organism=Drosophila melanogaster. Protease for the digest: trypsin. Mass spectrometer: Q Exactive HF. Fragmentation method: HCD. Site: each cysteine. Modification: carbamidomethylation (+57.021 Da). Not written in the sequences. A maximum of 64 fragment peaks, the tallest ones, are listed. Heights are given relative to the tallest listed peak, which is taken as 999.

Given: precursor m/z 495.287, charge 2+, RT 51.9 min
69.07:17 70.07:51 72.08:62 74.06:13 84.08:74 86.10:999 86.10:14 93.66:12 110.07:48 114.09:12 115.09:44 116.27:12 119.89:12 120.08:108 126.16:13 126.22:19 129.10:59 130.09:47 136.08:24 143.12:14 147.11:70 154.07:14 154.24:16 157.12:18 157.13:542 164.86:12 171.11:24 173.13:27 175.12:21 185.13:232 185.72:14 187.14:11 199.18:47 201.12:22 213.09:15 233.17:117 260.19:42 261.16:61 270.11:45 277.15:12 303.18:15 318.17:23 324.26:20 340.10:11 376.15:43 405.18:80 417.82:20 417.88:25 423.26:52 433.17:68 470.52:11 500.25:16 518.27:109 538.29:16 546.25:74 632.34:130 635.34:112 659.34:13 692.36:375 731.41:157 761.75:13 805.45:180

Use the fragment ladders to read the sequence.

The precursor at m/z 495.287 with charge 2+ has a neutral mass of 988.559 Da.

y ions: C-terminus first, starting mass water plus a proton (19.018):
y1 147.11: +128.09 = K
y2 260.19: +113.08 = L/I
y3 423.26: +163.07 = Y
y4 538.29: +115.03 = D
y5 635.34: +97.05 = P
y6 692.36: +57.02 = G
y7 805.45: +113.09 = L/I
Step from the final y ion to the whole peptide (MH+): 184.12 = a gap that could be A + L/I

So far the sequence reads [gap 184.12]LGPDYLK, with masses in place of the unread parts. L = Leu or Ile.

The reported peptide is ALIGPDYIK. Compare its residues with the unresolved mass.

184.12 = AL (calculated 184.121)
Peptide mass: 988.559 Da (calculated).

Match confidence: 0.99
Peaks accounted for: {"y1 +K": 147.11, "y2 +I": 260.19, "y3 +Y": 423.26, "y4 +D": 538.29, "y5 +P": 635.34, "y5^2+": 318.17, "y6 +G": 692.36, "y7 +I": 805.45, "b2 +AL": 185.13, "y1-H2O": 129.10, "y1-NH3": 130.09, "a2": 157.13, "IG-CO internal": 143.12, "IG internal": 171.11, "PD internal": 213.09, "GPD internal": 270.11, "YI internal": 277.15, "PDY internal": 376.15, "GPDY internal": 433.17, "immonium P": 70.07, "immonium K-NH3": 84.08, "immonium L/I": 86.10, "immonium Y": 136.08}